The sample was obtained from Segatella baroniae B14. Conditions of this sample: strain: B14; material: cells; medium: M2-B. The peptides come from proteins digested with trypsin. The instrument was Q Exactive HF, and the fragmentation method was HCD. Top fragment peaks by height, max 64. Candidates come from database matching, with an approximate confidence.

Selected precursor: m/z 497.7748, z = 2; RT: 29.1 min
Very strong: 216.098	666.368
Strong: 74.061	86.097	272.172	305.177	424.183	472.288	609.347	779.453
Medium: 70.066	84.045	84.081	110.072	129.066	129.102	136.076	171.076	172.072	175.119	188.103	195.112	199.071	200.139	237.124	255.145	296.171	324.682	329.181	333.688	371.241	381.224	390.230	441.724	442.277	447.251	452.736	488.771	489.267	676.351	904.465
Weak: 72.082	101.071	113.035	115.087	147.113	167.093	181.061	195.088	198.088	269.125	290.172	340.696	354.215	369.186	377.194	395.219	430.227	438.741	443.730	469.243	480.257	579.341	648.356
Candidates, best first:
1. TNIGHTVPR, secure
Mods: none
Elemental formula: C42H71N15O13
Theoretical neutral mass: 993.5356 Da
Precursor mass error: -0.5 ppm
Matched intensity: 75%
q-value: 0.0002
Organism: Segatella baroniae
Peak assignments: 175.119 y1; 272.172 y2; 371.241 y3; 472.288 y4; 609.347 y5; 305.177 y5++; 666.368 y6; 333.688 y6++; 779.453 y7; 390.230 y7++; 447.251 y8++; 216.098 b2; 329.181 b3; 255.145 y2-NH3; 354.215 y3-NH3; 296.171 y5-H2O++; 648.356 y6-H2O; 324.682 y6-H2O++; 381.224 y7-H2O++; 438.741 y8-NH3++; 198.088 b2-H2O; 199.071 b2-NH3; 74.061 a1; 188.103 a2; 488.771 parent-H2O++; 489.267 parent-NH3++; 167.093 int GH-CO; 195.088 int GH; 70.066 Imm-P; 72.082 Imm-V; 86.097 Imm-L/I; 110.072 Imm-H